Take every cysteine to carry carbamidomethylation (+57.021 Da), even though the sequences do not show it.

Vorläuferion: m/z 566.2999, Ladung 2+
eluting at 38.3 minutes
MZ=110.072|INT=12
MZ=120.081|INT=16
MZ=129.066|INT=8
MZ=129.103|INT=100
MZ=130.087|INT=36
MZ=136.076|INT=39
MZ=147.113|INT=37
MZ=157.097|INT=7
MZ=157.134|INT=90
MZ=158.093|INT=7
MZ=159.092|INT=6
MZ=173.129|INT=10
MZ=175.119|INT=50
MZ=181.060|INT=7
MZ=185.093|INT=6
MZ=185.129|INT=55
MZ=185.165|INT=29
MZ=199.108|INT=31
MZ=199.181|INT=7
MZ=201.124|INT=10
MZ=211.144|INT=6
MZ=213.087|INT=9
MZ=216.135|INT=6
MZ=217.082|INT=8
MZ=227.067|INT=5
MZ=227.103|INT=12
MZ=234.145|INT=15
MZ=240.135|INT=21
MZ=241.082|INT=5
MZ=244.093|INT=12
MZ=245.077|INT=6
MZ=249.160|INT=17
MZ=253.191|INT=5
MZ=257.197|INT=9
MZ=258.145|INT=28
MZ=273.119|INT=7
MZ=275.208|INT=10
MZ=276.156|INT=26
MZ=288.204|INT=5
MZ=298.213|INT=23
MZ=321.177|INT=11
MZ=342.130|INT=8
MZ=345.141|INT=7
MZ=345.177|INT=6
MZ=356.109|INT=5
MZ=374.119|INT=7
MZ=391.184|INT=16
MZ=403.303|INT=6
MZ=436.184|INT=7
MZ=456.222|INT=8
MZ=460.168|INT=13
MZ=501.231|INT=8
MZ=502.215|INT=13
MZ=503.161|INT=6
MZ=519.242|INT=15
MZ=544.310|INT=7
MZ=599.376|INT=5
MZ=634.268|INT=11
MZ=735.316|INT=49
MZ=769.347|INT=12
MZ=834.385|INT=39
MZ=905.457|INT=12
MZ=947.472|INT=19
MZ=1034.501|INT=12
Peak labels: 147.11 -> y1 +K; 276.16 -> y2 +E; 391.18 -> y3 +D; 519.24 -> y4 +Q; 634.27 -> y5 +D; 735.32 -> y6 +T; 834.39 -> y7 +V; 947.47 -> y8 +L; 185.13 -> b2 +AL; 298.21 -> b3 +L; 129.10 -> y1-H2O; 130.09 -> y1-NH3; 258.15 -> y2-H2O; 501.23 -> y4-H2O; 502.22 -> y4-NH3; 157.13 -> a2; 173.13 -> int(VT-CO); 201.12 -> int(VT); 217.08 -> int(TD); 227.07 -> int(DE-H2O); 244.09 -> int(DQ); 245.08 -> int(DE); 345.14 -> int(TDQ); 460.17 -> int(TDQD)
Best hit: ALLVTDQDEK - confident
Elemental formula: C48H82N12O19; Precursor mass error: +2.9 ppm; Share of listed intensity explained: 58%; Backbone bonds with an ion: 8 of 9; From protein: Ubiquitin carboxyl-terminal hydrolase 8 (Usp8, Q80U87); Protein positions: 362-371

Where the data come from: Biological source: Mus musculus. Conditions of this sample: strain: C57BL/6J; material: isolated lung alveolar type 2 cells; genotype: Sftpc I73T knock-in (I73T/CreERT). Digest: trypsin. Acquisition details: instrument Q Exactive HF, fragmentation HCD.